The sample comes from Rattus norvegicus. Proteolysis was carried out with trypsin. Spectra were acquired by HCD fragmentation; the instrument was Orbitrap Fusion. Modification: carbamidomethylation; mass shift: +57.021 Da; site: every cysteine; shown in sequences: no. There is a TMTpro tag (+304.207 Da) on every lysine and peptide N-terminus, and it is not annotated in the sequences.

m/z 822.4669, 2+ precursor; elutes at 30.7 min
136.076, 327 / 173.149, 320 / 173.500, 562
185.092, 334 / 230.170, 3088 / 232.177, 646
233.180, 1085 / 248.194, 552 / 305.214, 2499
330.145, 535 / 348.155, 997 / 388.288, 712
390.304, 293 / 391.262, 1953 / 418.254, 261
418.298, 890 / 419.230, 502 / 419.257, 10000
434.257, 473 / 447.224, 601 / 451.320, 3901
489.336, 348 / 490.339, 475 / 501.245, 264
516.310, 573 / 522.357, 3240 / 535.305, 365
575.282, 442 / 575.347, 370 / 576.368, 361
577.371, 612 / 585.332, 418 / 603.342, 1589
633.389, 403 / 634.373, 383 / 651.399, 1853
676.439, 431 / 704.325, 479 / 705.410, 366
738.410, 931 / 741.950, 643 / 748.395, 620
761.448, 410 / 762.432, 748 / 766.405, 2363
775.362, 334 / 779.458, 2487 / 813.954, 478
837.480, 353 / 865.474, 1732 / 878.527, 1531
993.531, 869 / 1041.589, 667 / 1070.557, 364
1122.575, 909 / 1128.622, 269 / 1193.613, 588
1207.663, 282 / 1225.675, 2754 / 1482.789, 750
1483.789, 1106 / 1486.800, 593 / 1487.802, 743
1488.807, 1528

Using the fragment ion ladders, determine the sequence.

For the precursor at m/z 822.4669 in charge state 2+, the neutral mass is 1642.919 Da.

y series, C-terminal residue first, counted from water plus a proton (19.018):
y1 451.320: +432.302 = K(+304.21)
y2 522.357: +71.037 = A
y3 651.399: +129.042 = E
y4 779.458: +128.059 = Q
y5 878.527: +99.069 = V
y6 1041.589: +163.062 = Y
y7 1128.622: +87.033 = S
y8 1225.675: +97.053 = P
Step from the last y ion to MH+: 418.25 = N with the terminal +304.21

In the b series, reading runs from the N-terminus and begins at a proton (1.007):
b1 419.257: +418.250 = N with the terminal +304.21
b2 516.310: +97.053 = P
b3 603.342: +87.032 = S
b4 766.405: +163.063 = Y
b5 865.474: +99.069 = V
b6 993.531: +128.057 = Q
b7 1122.575: +129.044 = E
b8 1193.613: +71.038 = A
From the last b ion to the whole peptide (MH+ - H2O): 432.30 = K(+304.21)

We match the spectrum to NPSYVQEAK, calculated mass 1642.918 Da.

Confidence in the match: secure
Assigned peaks: y1 at 451.320 | y2 at 522.357 | y3 at 651.399 | y4 at 779.458 | y5 at 878.527 | y6 at 1041.589 | y7 at 1128.622 | y8 at 1225.675 | b1 at 419.257 | b2 at 516.310 | b3 at 603.342 | b4 at 766.405 | b5 at 865.474 | b6 at 993.531 | b7 at 1122.575 | b8 at 1193.613 | y3-18 at 633.389 | y3-17 at 634.373 | y4-18 at 761.448 | y4-17 at 762.432 | y8-18 at 1207.663 | b3-18 at 585.332 | b4-18 at 748.395 | a1 at 391.262 | a3 at 575.347 | a4 at 738.410 | a5 at 837.480 | parent-17^2 at 813.954 | internal PS at 185.092 | internal PSY-18 at 330.145 | internal PSY at 348.155 | internal PSYV at 447.224 | internal PSYVQ at 575.282 | internal PSYVQE at 704.325 | immonium Y at 136.076 | whole tag at 305.214